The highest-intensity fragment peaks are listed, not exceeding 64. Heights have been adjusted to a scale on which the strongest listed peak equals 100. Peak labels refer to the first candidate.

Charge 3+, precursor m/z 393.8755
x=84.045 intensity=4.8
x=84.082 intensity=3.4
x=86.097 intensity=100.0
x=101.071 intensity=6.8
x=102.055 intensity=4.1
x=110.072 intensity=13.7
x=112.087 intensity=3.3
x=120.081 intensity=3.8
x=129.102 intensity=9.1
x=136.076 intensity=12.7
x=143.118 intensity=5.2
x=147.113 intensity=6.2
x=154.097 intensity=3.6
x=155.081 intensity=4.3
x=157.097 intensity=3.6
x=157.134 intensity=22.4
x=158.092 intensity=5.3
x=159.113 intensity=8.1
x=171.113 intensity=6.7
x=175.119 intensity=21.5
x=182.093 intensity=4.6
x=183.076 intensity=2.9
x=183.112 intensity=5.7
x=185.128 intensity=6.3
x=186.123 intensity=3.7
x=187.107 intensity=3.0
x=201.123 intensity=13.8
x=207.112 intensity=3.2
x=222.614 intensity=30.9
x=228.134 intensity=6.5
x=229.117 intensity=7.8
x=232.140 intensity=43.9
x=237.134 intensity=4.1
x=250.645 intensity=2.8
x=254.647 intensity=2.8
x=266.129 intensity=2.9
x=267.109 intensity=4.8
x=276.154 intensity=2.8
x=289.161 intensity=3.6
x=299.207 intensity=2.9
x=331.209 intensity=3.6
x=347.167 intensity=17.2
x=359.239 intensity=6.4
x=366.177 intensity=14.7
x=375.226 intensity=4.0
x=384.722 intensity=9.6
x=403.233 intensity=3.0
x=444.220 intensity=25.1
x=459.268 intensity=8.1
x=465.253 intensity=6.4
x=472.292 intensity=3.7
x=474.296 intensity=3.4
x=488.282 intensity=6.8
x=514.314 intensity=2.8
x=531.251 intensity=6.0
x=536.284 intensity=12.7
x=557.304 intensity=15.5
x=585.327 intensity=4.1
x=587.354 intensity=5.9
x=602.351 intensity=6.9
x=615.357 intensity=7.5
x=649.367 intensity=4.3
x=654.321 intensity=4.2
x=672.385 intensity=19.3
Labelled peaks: [(175.119, "y1+"), (232.140, "y2+"), (347.167, "y3+"), (444.220, "y4+"), (222.614, "y4++"), (531.251, "y5+"), (266.129, "y5++"), (229.117, "b2+"), (366.177, "b3+"), (536.284, "b5+"), (649.367, "b6+"), (158.092, "y1-NH3+"), (201.123, "a2+"), (143.118, "int. VA-CO"), (157.134, "int. AL-CO"), (171.113, "int. VA"), (185.128, "int. AL"), (237.134, "int. HV"), (267.109, "int. EH"), (84.045, "imm. E-H2O"), (86.097, "imm. L/I"), (102.055, "imm. E"), (110.072, "imm. H"), (112.087, "imm. R-NH3")]
Likeliest peptide: VEHVALSPDGR
Certainty: 0.99
Other contenders: none in contention
Modifications: none
Chemical formula: C50H82N16O17
Bonds covered: 8 of 10
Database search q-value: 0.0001
Protein match: WD domain G-beta repeat protein (MXAN_3792, Q1D5U9)
Protein positions: 598-608
Protein's organism: Myxococcus xanthus
Measured neutral mass: 1178.605 Da
Stretches of unproven order: V1-E2, V4-A5

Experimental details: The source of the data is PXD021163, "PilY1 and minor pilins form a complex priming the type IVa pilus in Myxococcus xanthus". The sample was taken from Myxococcus xanthus DK 1622. The sample: strain: DK1622 derivative. The protease used was trypsin. The instrument used was Q Exactive.